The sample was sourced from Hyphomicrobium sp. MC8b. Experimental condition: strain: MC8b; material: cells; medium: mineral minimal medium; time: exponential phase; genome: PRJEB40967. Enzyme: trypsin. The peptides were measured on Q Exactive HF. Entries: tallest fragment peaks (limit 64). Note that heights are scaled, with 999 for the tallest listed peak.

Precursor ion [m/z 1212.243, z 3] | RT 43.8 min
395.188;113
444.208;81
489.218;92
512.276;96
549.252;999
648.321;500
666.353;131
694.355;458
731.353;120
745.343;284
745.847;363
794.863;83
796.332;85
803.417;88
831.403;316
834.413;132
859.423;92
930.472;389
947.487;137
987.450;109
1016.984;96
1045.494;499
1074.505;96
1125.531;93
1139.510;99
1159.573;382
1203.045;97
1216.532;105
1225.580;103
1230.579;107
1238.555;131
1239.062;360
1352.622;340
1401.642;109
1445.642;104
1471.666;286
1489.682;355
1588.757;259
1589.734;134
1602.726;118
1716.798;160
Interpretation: GVSGE[Methyl]IHHVDSGYHIQGMKNEDAPDISVVKSDEA
Assignment confidence: speculative
Peak identities: 549.252 (y5), 648.321 (y6), 834.413 (y8), 947.487 (y9), 1159.573 (y11), 1588.757 (y15), 794.863 (y15 2+), 1716.798 (y16), 1016.984 (y19 2+), 444.208 (b5), 694.355 (b7), 831.403 (b8), 930.472 (b9), 1045.494 (b10), 1352.622 (b13), 1489.682 (b14), 745.343 (b14 2+), 1203.045 (b22 2+), 1238.555 (b23 2+), 1471.666 (b14-H2O), 666.353 (a7), 803.417 (a8), 489.218 (internal HHVD), 745.847 (b14 2+ isotope), 1239.062 (b23 2+ isotope)